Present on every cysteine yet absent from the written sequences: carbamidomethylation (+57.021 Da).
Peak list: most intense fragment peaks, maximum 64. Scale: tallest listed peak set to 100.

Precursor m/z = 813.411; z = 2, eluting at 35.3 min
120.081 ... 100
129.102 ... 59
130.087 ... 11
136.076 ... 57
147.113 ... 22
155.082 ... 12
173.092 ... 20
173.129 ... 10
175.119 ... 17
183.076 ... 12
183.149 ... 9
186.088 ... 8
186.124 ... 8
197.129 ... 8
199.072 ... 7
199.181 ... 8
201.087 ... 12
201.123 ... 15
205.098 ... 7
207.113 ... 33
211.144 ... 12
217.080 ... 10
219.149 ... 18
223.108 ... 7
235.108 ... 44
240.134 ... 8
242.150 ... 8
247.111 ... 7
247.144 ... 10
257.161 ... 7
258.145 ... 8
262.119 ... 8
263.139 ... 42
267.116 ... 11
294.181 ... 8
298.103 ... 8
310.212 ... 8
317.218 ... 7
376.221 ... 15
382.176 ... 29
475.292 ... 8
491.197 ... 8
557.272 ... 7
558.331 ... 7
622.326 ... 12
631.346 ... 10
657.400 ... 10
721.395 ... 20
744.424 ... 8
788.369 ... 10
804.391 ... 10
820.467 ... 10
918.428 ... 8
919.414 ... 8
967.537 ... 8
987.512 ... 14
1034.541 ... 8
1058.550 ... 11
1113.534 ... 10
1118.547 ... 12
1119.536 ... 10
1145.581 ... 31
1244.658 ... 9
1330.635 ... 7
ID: SFFVSADQLNAEVAK (prob. 0.99)
PTMs: none | Chemical formula: C73H112N18O24 | Matched intensity: 43% | Cleavages seen: 9 of 14 | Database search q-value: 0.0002 | Neutral mass: 1624.807 Da | Stretches of unproven order: S1-F2, D7-Q8, N10-E12, V13-A14
Fragment ions: 120.081 [F immonium] | 129.102 [y1-H2O] | 235.108 [b2] | 207.113 [a2] | 1145.581 [y11] | 382.176 [b3] | 147.113 [y1] | 201.123 [y2-NH3] | 987.512 [y9] | 130.087 [y1-NH3] | 1058.550 [y10] | 631.346 [y6] | 1244.658 [y12] | 258.145 [internal VSA] | 744.424 [y7] | 240.134 [internal VSA-H2O] | 317.218 [y3]
Further peaks fit a co-eluting peptide: EADTDSDGKVSYAEFVVM[Oxidation]VTQK/3 at m/z 812.38, with 201.087 [b2] | 376.221 [y3] | 475.292 [y4] | 622.326 [y5] | 721.395 [y6]

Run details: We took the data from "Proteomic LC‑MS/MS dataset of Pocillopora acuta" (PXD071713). The biological source of the sample is Pocillopora acuta. The study asks which coral proteins change at the onset of metamorphosis, from swimming planula to the metamorphosis-committed settler (stage 4). Pools of larvae from distinct brooding Pocillopora acuta parent colonies were sampled at both stages to consider maternal carry-over effects. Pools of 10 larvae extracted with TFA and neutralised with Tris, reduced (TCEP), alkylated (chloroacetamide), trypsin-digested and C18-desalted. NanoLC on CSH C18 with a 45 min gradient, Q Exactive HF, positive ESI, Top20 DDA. Experimental condition: material: whole larvae (pool of 10); time: planula larva. Proteins were digested with trypsin. Instrument and fragmentation method: Q Exactive HF, HCD.